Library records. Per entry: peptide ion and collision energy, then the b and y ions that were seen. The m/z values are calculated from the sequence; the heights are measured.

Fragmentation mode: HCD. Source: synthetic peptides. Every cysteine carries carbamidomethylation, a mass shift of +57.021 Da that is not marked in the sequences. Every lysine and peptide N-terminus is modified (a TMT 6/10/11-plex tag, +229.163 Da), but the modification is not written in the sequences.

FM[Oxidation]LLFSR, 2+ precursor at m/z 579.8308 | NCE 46
m/z 897.51 | I 21 | assignment b5+
m/z 750.44 | I 42 | assignment b4+
m/z 637.36 | I 135 | assignment b3+
m/z 635.39 | I 166 | assignment y5+
m/z 524.27 | I 302 | assignment b2+
m/z 522.30 | I 166 | assignment y4+
m/z 409.22 | I 156 | assignment y3+
m/z 377.24 | I 562 | assignment b1+
m/z 262.15 | I 166 | assignment y2+
m/z 175.12 | I 999 | assignment y1+

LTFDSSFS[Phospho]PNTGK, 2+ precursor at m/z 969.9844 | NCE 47
m/z 880.46 | I 120 | assignment b6+
m/z 793.43 | I 180 | assignment b5+
m/z 745.44 | I 410 | assignment y5+
m/z 706.40 | I 799 | assignment b4+
m/z 648.39 | I 130 | assignment y4+
m/z 591.37 | I 120 | assignment b3+
m/z 534.34 | I 300 | assignment y3+
m/z 444.30 | I 609 | assignment b2+
m/z 433.30 | I 470 | assignment y2+
m/z 376.28 | I 340 | assignment y1+
m/z 343.25 | I 999 | assignment b1+

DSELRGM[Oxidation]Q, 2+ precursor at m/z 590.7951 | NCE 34
m/z 836.39 | I 220 | assignment y7+
m/z 674.36 | I 310 | assignment b4+
m/z 620.32 | I 220 | assignment y5+
m/z 561.27 | I 999 | assignment b3+
m/z 517.76 | I 230 | assignment b7++
m/z 444.24 | I 110 | assignment b6++
m/z 432.23 | I 120 | assignment b2+
m/z 415.73 | I 689 | assignment b5++
m/z 351.13 | I 30 | assignment y3+
m/z 345.20 | I 569 | assignment b1+
m/z 294.11 | I 40 | assignment y2+
m/z 147.08 | I 470 | assignment y1+